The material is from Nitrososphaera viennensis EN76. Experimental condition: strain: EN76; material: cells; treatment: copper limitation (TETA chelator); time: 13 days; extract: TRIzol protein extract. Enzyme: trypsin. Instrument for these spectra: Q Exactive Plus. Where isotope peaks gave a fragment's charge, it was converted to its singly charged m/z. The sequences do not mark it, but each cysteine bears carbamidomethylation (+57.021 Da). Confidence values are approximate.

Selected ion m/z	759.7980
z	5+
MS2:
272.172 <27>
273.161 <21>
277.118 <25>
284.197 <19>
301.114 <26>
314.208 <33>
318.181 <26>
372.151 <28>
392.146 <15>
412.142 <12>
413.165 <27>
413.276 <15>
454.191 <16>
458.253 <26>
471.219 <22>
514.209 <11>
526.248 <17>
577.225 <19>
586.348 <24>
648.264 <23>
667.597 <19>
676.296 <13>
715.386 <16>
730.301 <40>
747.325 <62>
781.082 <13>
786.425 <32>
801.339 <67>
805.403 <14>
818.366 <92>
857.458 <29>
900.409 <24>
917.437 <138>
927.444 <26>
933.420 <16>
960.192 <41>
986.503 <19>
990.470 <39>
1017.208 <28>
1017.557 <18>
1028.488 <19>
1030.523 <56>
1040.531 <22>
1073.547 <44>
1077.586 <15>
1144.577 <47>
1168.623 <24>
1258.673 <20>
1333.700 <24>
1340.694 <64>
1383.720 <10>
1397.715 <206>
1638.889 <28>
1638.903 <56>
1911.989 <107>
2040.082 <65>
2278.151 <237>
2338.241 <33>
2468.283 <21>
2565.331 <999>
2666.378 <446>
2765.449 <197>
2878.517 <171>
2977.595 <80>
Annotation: 2565.33 is y24+ | 2666.38 is y25+ | 1397.72 is y13+ | 2765.45 is y26+ | 2878.52 is y27+ | 917.44 is b9+ | 1911.99 is y18+ | 818.37 is b8+ | 2977.60 is y28+ | 801.34 is b8-NH3+ | 2040.08 is y19+ | 1340.69 is y12+ | 747.33 is b7+ | 1030.52 is b10+ | 1638.90 is y15+ | 1144.58 is y10+ | 1073.55 is y9+ | 960.19 is y27+++ | 730.30 is b7-NH3+ | 314.21 is internal LVT | 786.43 is y6+ | 857.46 is y7+ | 372.15 is internal DNAA | 272.17 is y2+ | 413.17 is internal PEGE | 458.25 is y3+ | 318.18 is b3+ | 301.11 is internal DNA | 277.12 is internal FE | 1333.70 is y25++ | 900.41 is b9-NH3+ | 586.35 is y4+ | 2468.28 is y23+ | 284.20 is internal AVL | 986.50 is y8+ | 526.25 is internal PEGEI | 715.39 is y5+ | 413.28 is internal VLVT | 392.15 is internal FED | 676.30 is b6+
Best hit: VAFEDNAAVLVTPEGEIKGTDIKGPVASEAAEKWPR, firm, 99%
Modified residues: none | Elemental formula: C169H268N44O55 | Precursor error: +0.2 ppm | Source protein: Large ribosomal subunit protein uL14 (rpl14p, A0A060HD91) | Taxon: Nitrososphaera viennensis | Order taken from the database: V1-F3, E4-N6, E14-I17, G19-D21, I22-K23, P25-V26, P35-R36